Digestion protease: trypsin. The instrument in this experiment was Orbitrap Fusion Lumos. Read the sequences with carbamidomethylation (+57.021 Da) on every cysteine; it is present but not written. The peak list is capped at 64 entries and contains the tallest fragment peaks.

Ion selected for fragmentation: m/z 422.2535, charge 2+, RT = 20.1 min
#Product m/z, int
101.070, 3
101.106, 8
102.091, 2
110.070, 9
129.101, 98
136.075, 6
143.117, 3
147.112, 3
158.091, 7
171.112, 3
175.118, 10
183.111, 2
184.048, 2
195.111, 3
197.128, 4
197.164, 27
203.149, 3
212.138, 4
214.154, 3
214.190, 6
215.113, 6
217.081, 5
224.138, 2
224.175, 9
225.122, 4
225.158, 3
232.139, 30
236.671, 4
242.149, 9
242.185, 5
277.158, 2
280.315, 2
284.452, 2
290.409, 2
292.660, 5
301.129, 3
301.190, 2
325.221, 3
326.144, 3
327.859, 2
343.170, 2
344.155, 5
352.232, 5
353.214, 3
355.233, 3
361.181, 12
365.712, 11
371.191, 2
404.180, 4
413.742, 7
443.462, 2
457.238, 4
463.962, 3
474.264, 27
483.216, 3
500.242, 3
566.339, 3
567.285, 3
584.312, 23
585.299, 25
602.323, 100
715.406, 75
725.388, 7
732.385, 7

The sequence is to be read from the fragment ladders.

The precursor m/z of 422.2535 at charge 2+ translates to a neutral mass of 842.492 Da.

Take water plus a proton (19.018) as the start and read the y series from the C-terminus:
y1 175.118: +156.100 = R
y2 232.139: +57.021 = G
y3 361.181: +129.042 = E
y4 474.264: +113.083 = L/I
y5 602.323: +128.059 = Q
y6 715.406: +113.083 = L/I
Remainder from the last y ion to MH+: 128.09 = K

It matches KIQIEGR, which is 842.497 Da by calculation. The steps do not tell L from I, so the letters chosen there are not shown by the ladders.

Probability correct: 99%
Peak identities:
101.070	Imm-Q
101.106	a1
158.091	y1-NH3
175.118	y1
214.154	int IQ-CO
214.190	a2
215.113	y2-NH3
224.175	b2-H2O
225.158	b2-NH3
232.139	y2
242.149	int IQ
242.185	b2
292.660	y5-H2O²⁺
343.170	y3-H2O
344.155	y3-NH3
352.232	b3-H2O
353.214	b3-NH3
355.233	int IQI
361.181	y3
371.191	int QIE
413.742	precursor-NH3²⁺
457.238	y4-NH3
474.264	y4
584.312	y5-H2O
585.299	y5-NH3
602.323	y5
715.406	y6